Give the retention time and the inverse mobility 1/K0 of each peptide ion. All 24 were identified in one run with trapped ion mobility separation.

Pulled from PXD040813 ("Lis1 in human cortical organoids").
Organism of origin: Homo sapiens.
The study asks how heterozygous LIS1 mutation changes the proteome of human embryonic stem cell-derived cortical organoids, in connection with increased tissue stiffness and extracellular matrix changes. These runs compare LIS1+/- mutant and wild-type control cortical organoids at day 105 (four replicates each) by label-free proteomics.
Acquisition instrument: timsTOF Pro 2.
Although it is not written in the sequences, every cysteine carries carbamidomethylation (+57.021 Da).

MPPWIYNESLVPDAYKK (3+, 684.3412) RT 63.2 min; 1/K0 = 0.914
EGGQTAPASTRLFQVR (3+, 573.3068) RT 35.1 min; 1/K0 = 0.864
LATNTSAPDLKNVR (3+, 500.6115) RT 25.0 min; 1/K0 = 0.804
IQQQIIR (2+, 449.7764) RT 17.0 min; 1/K0 = 0.777
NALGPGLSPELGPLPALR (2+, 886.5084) RT 71.1 min; 1/K0 = 1.077
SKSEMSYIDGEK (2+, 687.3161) RT 18.3 min; 1/K0 = 0.919
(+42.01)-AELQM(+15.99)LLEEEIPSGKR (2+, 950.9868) RT 81.4 min; 1/K0 = 1.123
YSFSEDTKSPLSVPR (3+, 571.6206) RT 43.7 min; 1/K0 = 0.800
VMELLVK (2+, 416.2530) RT 40.8 min; 1/K0 = 0.740
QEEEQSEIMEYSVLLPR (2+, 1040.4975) RT 68.9 min; 1/K0 = 1.118
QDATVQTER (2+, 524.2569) RT 4.6 min; 1/K0 = 0.792
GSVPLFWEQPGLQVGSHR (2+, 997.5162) RT 61.6 min; 1/K0 = 1.206
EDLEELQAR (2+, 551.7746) RT 28.2 min; 1/K0 = 0.851
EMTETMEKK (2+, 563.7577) RT 4.3 min; 1/K0 = 0.857
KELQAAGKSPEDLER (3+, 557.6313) RT 15.6 min; 1/K0 = 0.811
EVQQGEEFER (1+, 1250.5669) RT 15.6 min; 1/K0 = 1.526
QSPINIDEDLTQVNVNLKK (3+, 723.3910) RT 57.9 min; 1/K0 = 0.915
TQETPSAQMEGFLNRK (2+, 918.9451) RT 41.8 min; 1/K0 = 1.066
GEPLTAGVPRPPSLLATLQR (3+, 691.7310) RT 63.5 min; 1/K0 = 0.848
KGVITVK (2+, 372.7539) RT 6.0 min; 1/K0 = 0.731
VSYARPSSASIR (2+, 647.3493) RT 15.5 min; 1/K0 = 0.924
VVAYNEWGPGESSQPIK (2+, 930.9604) RT 45.4 min; 1/K0 = 1.068
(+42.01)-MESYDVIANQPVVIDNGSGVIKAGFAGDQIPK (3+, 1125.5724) RT 81.6 min; 1/K0 = 1.110
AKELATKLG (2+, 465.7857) RT 9.6 min; 1/K0 = 0.790